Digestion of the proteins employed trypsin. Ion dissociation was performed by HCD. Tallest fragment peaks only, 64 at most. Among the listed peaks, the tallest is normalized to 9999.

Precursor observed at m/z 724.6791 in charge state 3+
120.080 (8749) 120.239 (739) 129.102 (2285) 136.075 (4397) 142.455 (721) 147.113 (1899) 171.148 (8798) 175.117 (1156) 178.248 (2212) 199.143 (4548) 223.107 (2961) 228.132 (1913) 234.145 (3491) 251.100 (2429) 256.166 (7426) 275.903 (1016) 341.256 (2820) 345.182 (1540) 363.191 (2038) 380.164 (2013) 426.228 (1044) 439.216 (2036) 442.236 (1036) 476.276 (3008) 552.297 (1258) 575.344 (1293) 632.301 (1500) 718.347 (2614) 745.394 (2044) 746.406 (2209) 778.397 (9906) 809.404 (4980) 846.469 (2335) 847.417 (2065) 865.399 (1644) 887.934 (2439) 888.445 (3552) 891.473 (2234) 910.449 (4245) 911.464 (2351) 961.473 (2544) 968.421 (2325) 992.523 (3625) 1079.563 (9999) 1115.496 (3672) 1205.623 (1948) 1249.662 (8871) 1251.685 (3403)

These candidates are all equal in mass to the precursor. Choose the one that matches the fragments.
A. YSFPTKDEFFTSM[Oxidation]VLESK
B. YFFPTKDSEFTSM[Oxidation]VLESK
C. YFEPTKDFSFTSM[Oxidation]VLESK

A, peptide YSFPTKDEFFTSM[Oxidation]VLESK.

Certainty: near certain
Ion assignments:
mz,ion
120.080,imm(F)
129.102,y1-H2O
136.075,imm(Y)
147.113,y1
223.107,a2
234.145,y2
251.100,b2
345.182,y3-H2O
363.191,y3
380.164,b3-H2O
476.276,y4
575.344,y5
809.404,y7
887.934,y15++
910.449,y8
961.473,y16++
968.421,b8
1115.496,b9